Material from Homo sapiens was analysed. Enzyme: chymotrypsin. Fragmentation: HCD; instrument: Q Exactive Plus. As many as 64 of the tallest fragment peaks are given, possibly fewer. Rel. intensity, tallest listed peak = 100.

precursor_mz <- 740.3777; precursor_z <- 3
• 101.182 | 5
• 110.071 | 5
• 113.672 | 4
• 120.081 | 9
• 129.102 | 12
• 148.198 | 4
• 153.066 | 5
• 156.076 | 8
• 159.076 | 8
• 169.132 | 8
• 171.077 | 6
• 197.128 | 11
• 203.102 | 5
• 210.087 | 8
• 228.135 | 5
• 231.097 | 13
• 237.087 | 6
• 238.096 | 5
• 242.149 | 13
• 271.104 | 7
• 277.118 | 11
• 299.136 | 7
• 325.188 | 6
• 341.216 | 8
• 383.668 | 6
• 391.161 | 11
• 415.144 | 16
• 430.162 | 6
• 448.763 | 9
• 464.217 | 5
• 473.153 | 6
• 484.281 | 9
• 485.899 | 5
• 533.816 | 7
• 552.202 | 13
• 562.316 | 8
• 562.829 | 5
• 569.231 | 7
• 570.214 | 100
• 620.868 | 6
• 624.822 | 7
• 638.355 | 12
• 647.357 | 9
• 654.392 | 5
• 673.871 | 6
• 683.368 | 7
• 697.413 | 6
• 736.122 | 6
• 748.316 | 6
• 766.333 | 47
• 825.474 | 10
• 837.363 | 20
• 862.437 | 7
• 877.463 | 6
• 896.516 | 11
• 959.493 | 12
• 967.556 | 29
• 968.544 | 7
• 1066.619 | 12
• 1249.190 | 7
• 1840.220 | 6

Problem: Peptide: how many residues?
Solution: Peptide length = 23 residues.

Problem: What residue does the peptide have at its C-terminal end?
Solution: Histidine, symbol H.

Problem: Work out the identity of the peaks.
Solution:
156.076 → y1 +H
271.104 → y2 +N[Deamidated]
237.087 → y4^2+ +SD
570.214 → y5 +P
766.333 → y7 +PV
383.668 → y7^2+
837.363 → y8 +A
242.149 → b3 +AGL
341.216 → b4 +V
697.413 → b7 +EKV
825.474 → b8 +Q
896.516 → b9 +A
448.763 → b9^2+
967.556 → b10 +A
484.281 → b10^2+
1066.619 → b11 +V
533.816 → b11^2+
562.316 → b12^2+ +G
552.202 → y5-H2O
748.316 → y7-H2O
647.357 → b14-H2O^2+
683.368 → b15-NH3^2+
159.076 → internal-GT
169.132 → internal-PV-CO
197.128 → internal-PV
228.135 → internal-VQ
415.144 → internal-PSDN[Deamidated]
110.071 → Imm-H

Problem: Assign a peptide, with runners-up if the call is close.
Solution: AGLVEKVQAAVGTSAAPVPSDN[Deamidated]H
How sure: confident, 98%

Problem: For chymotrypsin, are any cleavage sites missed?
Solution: The peptide has 1, after L3.